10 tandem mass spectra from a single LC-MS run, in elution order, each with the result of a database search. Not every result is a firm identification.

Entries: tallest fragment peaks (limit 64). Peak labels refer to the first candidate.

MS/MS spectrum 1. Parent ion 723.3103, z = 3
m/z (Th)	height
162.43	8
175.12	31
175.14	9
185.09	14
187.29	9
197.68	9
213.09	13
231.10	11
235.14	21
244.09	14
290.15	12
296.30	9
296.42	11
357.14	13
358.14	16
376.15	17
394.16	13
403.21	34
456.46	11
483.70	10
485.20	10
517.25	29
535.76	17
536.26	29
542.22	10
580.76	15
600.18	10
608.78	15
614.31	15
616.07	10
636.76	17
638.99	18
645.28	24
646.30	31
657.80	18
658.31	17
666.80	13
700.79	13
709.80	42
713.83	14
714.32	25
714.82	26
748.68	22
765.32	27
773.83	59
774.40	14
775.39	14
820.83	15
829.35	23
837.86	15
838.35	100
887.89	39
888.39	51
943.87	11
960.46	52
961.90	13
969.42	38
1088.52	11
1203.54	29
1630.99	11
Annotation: 175.12 = y(1), 290.15 = y(2), 580.76 = y(10)++, 645.28 = y(11)++, 709.80 = y(12)++, 773.83 = y(13)++, 838.35 = y(14)++, 887.89 = y(15)++, 969.42 = y(16)++, 231.10 = b(2), 394.16 = b(3), 636.76 = y(11)-NH3++, 700.79 = y(12)-H2O++, 765.32 = y(13)-NH3++, 829.35 = y(14)-H2O++, 213.09 = b(2)-H2O, 376.15 = b(3)-H2O, 888.39 = y(15)++ M+1
Candidates:
* ETYVEQEQ(deam)GENANDRNDR (prob. 0.70)
* ETYVEQEQGENANDRN(deam)DR (prob. 0.15)
* ETYVEQEQGEN(deam)ANDRNDR (prob. 0.10)
* ETYVEQEQGENAN(deam)DRNDR (prob. 0.05)
Protein: Exosome complex exonuclease RRP44 (DIS3, Q9Y2L1)
Location: 130-147

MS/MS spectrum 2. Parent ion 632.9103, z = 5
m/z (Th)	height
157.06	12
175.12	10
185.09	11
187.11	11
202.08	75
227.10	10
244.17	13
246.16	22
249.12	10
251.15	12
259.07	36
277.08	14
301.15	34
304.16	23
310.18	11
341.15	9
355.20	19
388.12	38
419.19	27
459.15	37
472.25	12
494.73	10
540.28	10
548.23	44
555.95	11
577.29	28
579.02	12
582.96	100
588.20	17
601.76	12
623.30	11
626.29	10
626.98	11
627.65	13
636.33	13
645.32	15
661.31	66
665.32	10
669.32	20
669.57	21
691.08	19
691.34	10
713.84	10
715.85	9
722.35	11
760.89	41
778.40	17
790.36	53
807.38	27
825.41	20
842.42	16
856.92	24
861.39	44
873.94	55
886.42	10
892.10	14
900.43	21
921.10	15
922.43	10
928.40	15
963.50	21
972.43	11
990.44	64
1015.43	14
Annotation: 175.12 = y(1), 246.16 = y(2), 472.25 = y(4), 963.50 = y(8), 760.89 = y(13)++, 825.41 = y(14)++, 873.94 = y(15)++, 582.96 = y(15)+++, 892.10 = y(24)+++, 921.10 = y(25)+++, 202.08 = b(2), 301.15 = b(3), 341.15 = PEN internal, 355.20 = EKP internal
Candidates:
* SNVVSPTKNEDN(deam)GAPENSVEKPHEKPEAR (prob. 0.60)
* SNVVSPTKN(deam)EDNGAPENSVEKPHEKPEAR (prob. 0.10)
* SNVVSPTKNEDNGAPENSVEKPHEKPEAR at M+1 (prob. 0.05)

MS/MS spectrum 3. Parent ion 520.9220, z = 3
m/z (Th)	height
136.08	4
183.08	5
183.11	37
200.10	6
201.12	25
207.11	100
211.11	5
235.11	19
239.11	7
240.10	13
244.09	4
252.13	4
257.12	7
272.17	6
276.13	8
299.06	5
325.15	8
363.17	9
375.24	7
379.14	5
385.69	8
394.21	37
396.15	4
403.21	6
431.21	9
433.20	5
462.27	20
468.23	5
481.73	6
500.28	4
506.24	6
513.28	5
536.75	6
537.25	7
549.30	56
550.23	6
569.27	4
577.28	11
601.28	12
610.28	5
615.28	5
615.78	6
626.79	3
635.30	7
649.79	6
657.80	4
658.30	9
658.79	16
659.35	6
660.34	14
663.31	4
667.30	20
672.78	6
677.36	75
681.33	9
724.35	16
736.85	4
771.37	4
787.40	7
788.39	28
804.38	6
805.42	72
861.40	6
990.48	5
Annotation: nothing assigned
Candidates: none found

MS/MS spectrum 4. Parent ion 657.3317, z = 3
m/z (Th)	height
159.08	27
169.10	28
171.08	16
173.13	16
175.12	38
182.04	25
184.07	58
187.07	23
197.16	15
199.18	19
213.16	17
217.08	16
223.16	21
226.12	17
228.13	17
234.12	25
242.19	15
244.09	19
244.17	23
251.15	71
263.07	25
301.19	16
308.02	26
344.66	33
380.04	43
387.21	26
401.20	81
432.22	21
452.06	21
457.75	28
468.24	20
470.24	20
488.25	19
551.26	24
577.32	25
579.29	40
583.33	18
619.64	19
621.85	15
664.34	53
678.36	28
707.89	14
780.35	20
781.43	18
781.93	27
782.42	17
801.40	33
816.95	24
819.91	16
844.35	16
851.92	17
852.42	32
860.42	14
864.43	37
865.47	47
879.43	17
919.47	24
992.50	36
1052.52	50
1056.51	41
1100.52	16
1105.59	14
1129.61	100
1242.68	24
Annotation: 468.24 = y(4), 844.35 = y(7), 1056.51 = y(9), 860.42 = y(15)++, 619.64 = y(16)+++, 251.15 = b(2), 551.26 = b(5), 664.34 = b(6), 801.40 = b(7), 401.20 = b(7)++, 457.75 = b(8)++, 780.35 = y(7)-CH4SO, 992.50 = y(9)-CH4SO, 1105.59 = y(10)-CH4SO, 851.92 = y(15)-NH3++, 223.16 = a(2), 852.42 = y(15)-NH3++ M+1
Candidates:
* IHQDGIHILVNM(ox)N(deam)GYTK (prob. 0.70)
* IHQDGIHILVN(deam)M(ox)NGYTK (prob. 0.05)

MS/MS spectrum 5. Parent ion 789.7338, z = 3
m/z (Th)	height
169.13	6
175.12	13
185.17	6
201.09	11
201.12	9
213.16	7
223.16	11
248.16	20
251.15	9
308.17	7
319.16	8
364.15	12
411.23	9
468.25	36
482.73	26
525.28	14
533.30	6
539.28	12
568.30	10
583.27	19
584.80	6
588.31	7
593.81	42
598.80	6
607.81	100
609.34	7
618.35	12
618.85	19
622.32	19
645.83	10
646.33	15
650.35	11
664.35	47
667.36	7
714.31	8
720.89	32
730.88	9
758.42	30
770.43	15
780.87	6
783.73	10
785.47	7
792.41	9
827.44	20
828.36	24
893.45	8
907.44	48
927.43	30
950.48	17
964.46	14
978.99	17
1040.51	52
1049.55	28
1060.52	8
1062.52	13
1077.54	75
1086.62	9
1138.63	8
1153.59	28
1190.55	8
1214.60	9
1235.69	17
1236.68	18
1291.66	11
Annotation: 248.16 = y(2), 411.23 = y(3), 468.25 = y(4), 583.27 = y(5), 714.31 = y(6), 828.36 = y(7), 927.43 = y(8), 1040.51 = y(9), 1153.59 = y(10), 645.83 = y(11)++, 730.88 = y(13)++, 664.35 = b(6), 792.41 = b(7), 907.44 = b(8), 964.46 = b(9), 482.73 = b(9)++, 1077.54 = b(10), 539.28 = b(10)++, 1214.60 = b(11), 607.81 = b(11)++, 720.89 = b(13)++, 770.43 = b(14)++, 827.44 = b(15)++, 950.48 = b(17)++, 978.99 = b(18)++, 1060.52 = b(19)++, 568.30 = y(10)-H2O++, 598.80 = b(11)-H2O++, 1049.55 = a(10), 783.73 = p-H2O+++, 185.17 = LV-CO internal, 213.16 = LV internal, 223.16 = IH-CO internal, 251.15 = IH internal, 308.17 = GIH internal, 646.33 = y(11)++ M+1
Candidates:
* AADRIHQDGIHILVNMN(deam)GYTK (prob. 0.99)
Bonds covered: 14 of 20
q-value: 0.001
Protein: UDP-N-acetylglucosamine--peptide N-acetylglucosaminyltransferase 110 kDa subunit (OGT, O15294)
Location: 624-644
Order taken from the database: A1-H6, T20-K21

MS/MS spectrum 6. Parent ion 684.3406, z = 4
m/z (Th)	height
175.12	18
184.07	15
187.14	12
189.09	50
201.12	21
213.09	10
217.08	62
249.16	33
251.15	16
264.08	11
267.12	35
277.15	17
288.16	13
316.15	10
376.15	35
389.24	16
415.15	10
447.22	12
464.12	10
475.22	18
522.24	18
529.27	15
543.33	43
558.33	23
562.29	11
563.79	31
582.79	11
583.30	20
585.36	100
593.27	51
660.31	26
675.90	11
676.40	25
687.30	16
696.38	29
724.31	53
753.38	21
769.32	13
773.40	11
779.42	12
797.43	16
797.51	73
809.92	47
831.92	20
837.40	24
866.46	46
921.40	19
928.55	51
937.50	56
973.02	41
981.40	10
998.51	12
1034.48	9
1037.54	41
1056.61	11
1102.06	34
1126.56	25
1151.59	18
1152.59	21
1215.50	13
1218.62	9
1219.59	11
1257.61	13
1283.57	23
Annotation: 753.38 = y(12)++, 809.92 = y(13)++, 866.46 = y(14)++, 937.50 = y(16)++, 973.02 = y(17)++, 1037.54 = y(18)++, 1102.06 = y(19)++, 1151.59 = y(20)++, 217.08 = b(2), 277.15 = y(2)-NH3, 415.15 = b(4)-H2O, 189.09 = a(2), 316.15 = SEV internal
Candidates:
* SESEVEEAAAIIAQRPDN(deam)PREFFK (prob. 0.25)
* SESEVEEAAAIIAQ(deam)RPDNPREFFK (prob. 0.05)

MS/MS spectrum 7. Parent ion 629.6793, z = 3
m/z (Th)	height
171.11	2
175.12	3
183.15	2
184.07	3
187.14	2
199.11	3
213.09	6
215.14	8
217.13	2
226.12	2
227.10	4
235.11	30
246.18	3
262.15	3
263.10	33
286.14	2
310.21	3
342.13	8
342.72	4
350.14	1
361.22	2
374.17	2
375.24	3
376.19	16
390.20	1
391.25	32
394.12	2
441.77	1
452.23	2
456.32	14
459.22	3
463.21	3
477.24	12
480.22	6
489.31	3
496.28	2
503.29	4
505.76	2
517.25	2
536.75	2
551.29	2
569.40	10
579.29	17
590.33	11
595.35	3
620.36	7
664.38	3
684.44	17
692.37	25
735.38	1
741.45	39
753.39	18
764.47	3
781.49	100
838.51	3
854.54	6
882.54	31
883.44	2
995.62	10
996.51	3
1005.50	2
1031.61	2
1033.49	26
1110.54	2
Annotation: 246.18 = y(2), 456.32 = y(4), 569.40 = y(5), 741.45 = y(7), 854.54 = y(8), 480.22 = b(4), 579.29 = b(5), 692.37 = b(6), 1033.49 = b(9), 517.25 = b(9)++, 452.23 = a(4), 551.29 = a(5), 664.38 = a(6), 1005.50 = a(9), 286.14 = LGD internal, 310.21 = VLP internal, 342.13 = PDE internal
Candidates:
* N(deam)NLHVLPDELGDLPLVK (prob. 0.80)
* NN(deam)LHVLPDELGDLPLVK (prob. 0.20)
Protein: Leucine-rich repeat and calponin homology domain-containing protein 2 (LRCH2, Q5VUJ6)
Location: 235-251

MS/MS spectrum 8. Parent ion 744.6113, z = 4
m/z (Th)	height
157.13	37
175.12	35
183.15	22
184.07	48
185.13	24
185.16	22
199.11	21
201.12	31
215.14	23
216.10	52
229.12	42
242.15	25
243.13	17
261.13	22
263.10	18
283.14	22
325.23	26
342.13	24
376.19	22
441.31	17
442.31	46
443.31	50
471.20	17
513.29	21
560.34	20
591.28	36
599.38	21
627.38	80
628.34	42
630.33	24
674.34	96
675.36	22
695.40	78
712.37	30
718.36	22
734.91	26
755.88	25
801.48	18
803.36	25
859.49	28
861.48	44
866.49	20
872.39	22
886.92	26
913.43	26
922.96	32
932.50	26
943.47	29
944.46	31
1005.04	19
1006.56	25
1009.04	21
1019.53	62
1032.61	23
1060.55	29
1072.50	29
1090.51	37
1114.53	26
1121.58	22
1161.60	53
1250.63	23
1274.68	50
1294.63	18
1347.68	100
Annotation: 560.34 = y(5), 675.36 = y(6), 859.49 = y(8), 1006.56 = y(9), 1121.58 = y(10), 1250.63 = y(11), 1347.68 = y(12), 674.34 = y(12)++, 755.88 = y(13)++, 886.92 = y(15)++, 943.47 = y(16)++, 591.28 = b(5), 803.36 = b(7), 1090.51 = b(10), 872.39 = b(8)-H2O, 913.43 = b(9)-CH4SO, 1072.50 = b(10)-H2O, 342.13 = PED internal, 376.19 = IDF internal
Candidates:
* KLM(ox)SDPDSSIIDFYPEDFAIDLN(deam)GKK (prob. 0.85)
Bonds covered: 12 of 25
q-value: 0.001
Protein: 5'-3' exoribonuclease 2 (XRN2, Q9H0D6)
Location: 616-641
Order taken from the database: K1-D5, P6-D7, S8-I10, D12-F13, A19-I20, L22-K26

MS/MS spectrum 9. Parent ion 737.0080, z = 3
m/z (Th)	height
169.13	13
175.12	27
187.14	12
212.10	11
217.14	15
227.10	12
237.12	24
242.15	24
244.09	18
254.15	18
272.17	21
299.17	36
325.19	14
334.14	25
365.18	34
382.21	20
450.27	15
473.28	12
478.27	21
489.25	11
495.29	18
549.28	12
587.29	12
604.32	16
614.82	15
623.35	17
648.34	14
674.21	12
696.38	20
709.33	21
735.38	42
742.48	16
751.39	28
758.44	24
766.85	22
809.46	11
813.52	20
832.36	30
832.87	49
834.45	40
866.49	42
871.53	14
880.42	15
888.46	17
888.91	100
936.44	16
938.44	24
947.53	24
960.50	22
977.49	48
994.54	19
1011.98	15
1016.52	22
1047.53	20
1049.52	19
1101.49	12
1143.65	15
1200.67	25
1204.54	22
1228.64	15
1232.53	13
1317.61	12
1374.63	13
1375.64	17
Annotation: 175.12 = y(1), 473.28 = y(4), 604.32 = y(5), 751.39 = y(6), 977.49 = y(8), 489.25 = y(8)++, 766.85 = y(13)++, 832.36 = y(14)++, 888.91 = y(15)++, 938.44 = y(16)++, 1011.98 = y(17)++, 334.14 = b(3), 1101.49 = b(10), 1232.53 = b(11), 1204.54 = a(11), 299.17 = ANL internal, 832.87 = y(14)++ M+1
Candidates:
* ADFVLMDTVSMPEFMANLR and a sodium ion in place of a proton (+21.982 Da), position not fixed by the fragments (prob. 0.90)
Protein: Unconventional myosin-Id (MYO1D, O94832)
Location: 12-30

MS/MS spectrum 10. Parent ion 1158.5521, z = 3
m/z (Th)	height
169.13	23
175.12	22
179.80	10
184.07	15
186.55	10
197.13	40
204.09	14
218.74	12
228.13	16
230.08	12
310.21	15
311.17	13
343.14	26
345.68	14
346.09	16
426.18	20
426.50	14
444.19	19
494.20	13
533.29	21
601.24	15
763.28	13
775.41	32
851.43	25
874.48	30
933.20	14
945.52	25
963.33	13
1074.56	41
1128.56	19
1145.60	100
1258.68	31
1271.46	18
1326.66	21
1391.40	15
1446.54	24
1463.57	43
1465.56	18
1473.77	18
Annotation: 175.12 = y(1), 533.29 = y(4), 775.41 = y(6), 874.48 = y(7), 945.52 = y(8), 1074.56 = y(9), 1145.60 = y(10), 1258.68 = y(11), 1473.77 = y(13), 851.43 = y(15)++, 230.08 = b(3), 1463.57 = b(15), 1446.54 = b(15)-NH3, 169.13 = PV-CO internal, 197.13 = PV internal, 228.13 = LN internal, 310.21 = PVI internal, 343.14 = NMP internal, 444.19 = PMNT internal
Candidates:
* DGGDNADSSNTALNMPVIPMNTIAEAVIEMINR (prob. 0.90)
Bonds covered: 12 of 32
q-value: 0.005
Protein: UDP-N-acetylglucosamine--peptide N-acetylglucosaminyltransferase 110 kDa subunit (OGT, O15294)
Location: 760-792
Peptide ends: one end was not made by the enzyme
Order taken from the database: D1-G3, D4-M15, P16-I18, P19-M20, N21-T22, I28-E29, M30-N32

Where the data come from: The biological source of the sample is Homo sapiens. FOXK2 immunoprecipitates digested by S-Trap with trypsin/LysC; OGT gel bands in-gel trypsin digested, C8 ZipTip cleanup. nanoAcquity UPLC C18 nanoLC on Orbitrap Fusion Lumos; HCD-product-dependent EThcD for FOXK2, HCD for OGT. Cleavage enzyme: trypsin. Fragment spectra were generated by HCD and measured on Orbitrap Fusion Lumos.